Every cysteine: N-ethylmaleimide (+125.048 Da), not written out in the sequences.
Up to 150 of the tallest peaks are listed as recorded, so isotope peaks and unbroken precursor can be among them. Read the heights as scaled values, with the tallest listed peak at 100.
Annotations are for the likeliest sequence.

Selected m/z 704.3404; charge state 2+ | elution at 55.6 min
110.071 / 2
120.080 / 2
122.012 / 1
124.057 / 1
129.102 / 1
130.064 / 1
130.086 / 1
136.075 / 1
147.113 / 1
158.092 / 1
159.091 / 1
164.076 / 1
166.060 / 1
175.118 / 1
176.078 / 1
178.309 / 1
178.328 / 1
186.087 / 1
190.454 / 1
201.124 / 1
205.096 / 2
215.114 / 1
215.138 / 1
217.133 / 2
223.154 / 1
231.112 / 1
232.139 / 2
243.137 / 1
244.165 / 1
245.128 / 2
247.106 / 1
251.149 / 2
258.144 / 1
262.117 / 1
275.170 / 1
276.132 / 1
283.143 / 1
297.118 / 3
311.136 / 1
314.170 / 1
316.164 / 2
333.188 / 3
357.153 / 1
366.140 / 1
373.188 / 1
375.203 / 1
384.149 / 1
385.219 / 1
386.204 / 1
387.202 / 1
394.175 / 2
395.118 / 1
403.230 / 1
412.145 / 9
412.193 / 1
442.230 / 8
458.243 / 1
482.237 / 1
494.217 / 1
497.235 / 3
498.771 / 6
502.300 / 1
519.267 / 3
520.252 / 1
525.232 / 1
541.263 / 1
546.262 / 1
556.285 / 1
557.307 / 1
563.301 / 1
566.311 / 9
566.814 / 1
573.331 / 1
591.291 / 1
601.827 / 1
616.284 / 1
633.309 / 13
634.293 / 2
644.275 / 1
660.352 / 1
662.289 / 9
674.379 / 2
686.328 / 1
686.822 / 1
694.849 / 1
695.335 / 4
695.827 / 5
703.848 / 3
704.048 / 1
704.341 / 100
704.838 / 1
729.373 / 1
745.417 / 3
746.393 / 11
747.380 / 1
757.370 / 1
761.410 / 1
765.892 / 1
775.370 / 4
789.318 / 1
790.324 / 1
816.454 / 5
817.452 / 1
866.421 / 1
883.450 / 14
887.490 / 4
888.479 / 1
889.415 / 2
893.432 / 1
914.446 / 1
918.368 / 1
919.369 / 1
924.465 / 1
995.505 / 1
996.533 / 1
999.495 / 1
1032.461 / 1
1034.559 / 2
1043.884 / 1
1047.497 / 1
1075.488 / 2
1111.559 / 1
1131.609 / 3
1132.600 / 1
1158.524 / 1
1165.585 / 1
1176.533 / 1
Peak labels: 110.07: imm. H | 158.09: y1-NH3 | 159.09: imm. W | 175.12: y1 | 186.09: int. GQ | 215.11: y2-NH3 | 223.15: int. IH-CO | 232.14: y2 | 251.15: int. IH | 297.12: b3 | 316.16: y3-NH3 | 333.19: y3 | 384.15: a4 | 395.12: b4-NH3 | 412.15: b4 | 442.23: y7^2 | 497.24: a5 | 498.77: y8^2 | 519.27: y4 | 525.23: b5 | 556.29: y9^2 | 616.28: y5-NH3 | 633.31: y5 | 634.29: a6 | 644.28: b6-H2O | 662.29: b6 | 695.34: p-H2O^2 | 695.83: p-NH3^2 | 704.34: p^2 | 704.84: p^2+i | 729.37: y6-NH3 | 746.39: y6 | 747.38: a7 | 775.37: b7 | 866.42: y7-NH3 | 883.45: y7 | 889.42: b8 | 996.53: y8 | 1047.50: a9 | 1075.49: b9 | 1111.56: y9 | 1158.52: b10-H2O | 1176.53: b10
Call: [Glu->pyro-Glu]-EGQDIHINWTGR
How sure: moderate, 75%
Lower-ranked matches: none of these [very low, 25%]

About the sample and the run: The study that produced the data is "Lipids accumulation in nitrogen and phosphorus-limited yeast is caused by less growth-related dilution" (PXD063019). Species in the dataset: Yarrowia lipolytica and Rhodotorula toruloides. Conditions of this sample: strain: IFO0880; material: cells; method: label-free data-dependent acquisition, Orbitrap Fusion Lumos. Enzyme used for proteolysis: trypsin. For these spectra the fragmentation method was HCD.